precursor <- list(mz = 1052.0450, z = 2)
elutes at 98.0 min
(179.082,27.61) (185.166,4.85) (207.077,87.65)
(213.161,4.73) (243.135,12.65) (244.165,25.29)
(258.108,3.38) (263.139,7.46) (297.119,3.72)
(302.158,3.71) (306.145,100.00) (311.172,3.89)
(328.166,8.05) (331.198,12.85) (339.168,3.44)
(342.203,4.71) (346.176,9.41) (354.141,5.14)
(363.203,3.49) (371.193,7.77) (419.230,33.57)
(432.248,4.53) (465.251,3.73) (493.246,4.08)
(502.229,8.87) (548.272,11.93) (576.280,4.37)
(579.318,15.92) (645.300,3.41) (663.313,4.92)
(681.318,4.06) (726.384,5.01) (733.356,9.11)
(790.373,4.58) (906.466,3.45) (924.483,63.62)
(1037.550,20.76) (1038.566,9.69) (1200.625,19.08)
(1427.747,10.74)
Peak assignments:
  179.082 a1
  185.166 internal VI-CO
  207.077 b1
  213.161 internal VI
  243.135 internal IE
  244.165 y2
  258.108 internal EQ
  306.145 b2
  328.166 internal PTF-H2O
  331.198 y3
  342.203 internal VIE
  346.176 internal PTF
  371.193 internal IEQ
  419.230 b3
  432.248 y4
  493.246 internal PTFF
  548.272 b4
  579.318 y5
  726.384 y6
  733.356 b6
  790.373 b7
  906.466 y8-H2O
  924.483 y8
  1200.625 y10
  1427.747 y13
Proposed peptides:
1. (carb)-YVIEQGGLYLPTFFTSPK | very likely, 90%
Mods: carbamylation on the N-terminus; Formula: C101H147N21O28; Error: +1.4 ppm; Matched intensity: 85%; Backbone bonds with an ion: 14 of 17; Order not fixed by the main ion series: Y9-L10, P11-T12, P17-K18

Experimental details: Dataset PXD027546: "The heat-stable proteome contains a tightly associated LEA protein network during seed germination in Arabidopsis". The sample analysed here came from Arabidopsis thaliana. The sample: strain: Col-0; genotype: wild type; extract: heat-stable protein fraction. The protein sample was treated with trypsin for digestion. Spectra were acquired by HCD fragmentation; the instrument was Q Exactive HF.